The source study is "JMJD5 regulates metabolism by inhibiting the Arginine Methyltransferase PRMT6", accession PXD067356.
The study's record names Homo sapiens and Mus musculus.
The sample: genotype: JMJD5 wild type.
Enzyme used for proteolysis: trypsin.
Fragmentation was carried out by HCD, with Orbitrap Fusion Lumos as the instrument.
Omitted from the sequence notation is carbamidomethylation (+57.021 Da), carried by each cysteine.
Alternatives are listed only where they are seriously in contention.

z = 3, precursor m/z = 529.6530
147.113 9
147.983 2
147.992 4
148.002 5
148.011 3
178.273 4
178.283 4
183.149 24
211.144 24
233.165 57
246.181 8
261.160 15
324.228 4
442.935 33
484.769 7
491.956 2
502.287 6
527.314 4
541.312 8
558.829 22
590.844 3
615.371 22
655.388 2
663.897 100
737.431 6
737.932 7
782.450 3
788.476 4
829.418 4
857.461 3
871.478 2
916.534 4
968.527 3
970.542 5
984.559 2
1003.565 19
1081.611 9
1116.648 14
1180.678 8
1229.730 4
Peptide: IFPLISQSRWLVK
Match probability: 0.99
Formula: C77H123N19O17 | Calculated mass: 1585.9344 Da | Explained intensity: 83% | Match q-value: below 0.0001 | Measured neutral mass: 1585.937 Da | Order not fixed by the main ion series: S8-L11
Peak identities: 147.113 -> y1, 183.149 -> PL-28 internal, 211.144 -> PL internal, 233.165 -> a2, 246.181 -> y2, 261.160 -> b2, 324.228 -> PLI internal, 442.935 -> y11^3, 491.956 -> y12^3, 502.287 -> y8^2, 558.829 -> y9^2, 615.371 -> y10^2, 655.388 -> y11-17^2, 663.897 -> y11^2, 737.431 -> y12^2, 737.932 -> y12^2 M+1, 782.450 -> b7-17, 788.476 -> y6, 916.534 -> y7, 1003.565 -> y8, 1116.648 -> y9, 1229.730 -> y10